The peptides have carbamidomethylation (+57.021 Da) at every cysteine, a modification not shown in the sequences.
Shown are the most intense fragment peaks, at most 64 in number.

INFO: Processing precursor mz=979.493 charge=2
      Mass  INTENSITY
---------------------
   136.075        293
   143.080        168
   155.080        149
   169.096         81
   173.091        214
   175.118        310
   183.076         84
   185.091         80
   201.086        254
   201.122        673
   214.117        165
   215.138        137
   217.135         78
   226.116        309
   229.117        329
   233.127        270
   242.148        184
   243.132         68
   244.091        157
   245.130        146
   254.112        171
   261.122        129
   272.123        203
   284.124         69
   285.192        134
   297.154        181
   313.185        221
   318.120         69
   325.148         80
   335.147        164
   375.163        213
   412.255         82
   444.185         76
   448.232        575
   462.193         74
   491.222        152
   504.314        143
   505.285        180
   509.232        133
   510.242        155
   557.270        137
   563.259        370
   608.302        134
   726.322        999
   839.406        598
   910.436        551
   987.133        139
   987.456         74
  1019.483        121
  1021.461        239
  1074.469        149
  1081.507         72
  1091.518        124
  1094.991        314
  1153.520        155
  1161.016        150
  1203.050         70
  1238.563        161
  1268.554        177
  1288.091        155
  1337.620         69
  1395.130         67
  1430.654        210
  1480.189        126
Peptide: SNIM[Oxidation]TYINNNFTLQLR, low, 45%; ATVRYLEERTLYQCR, very low, 5%
Observed mass: 1956.971 Da
Annotation, assuming the first: {"y1": 175.118, "b4": 462.193, "b5": 563.259, "b6": 726.322, "b7": 839.406, "b3-H2O": 297.154, "b4-H2O": 444.185, "imm. Y": 136.075}

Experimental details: Sample source (organism): Trichoplax sp. H2. Sample details: material: whole animals. The peptides come from proteins digested with trypsin. Spectra from Q Exactive, fragmentation method HCD.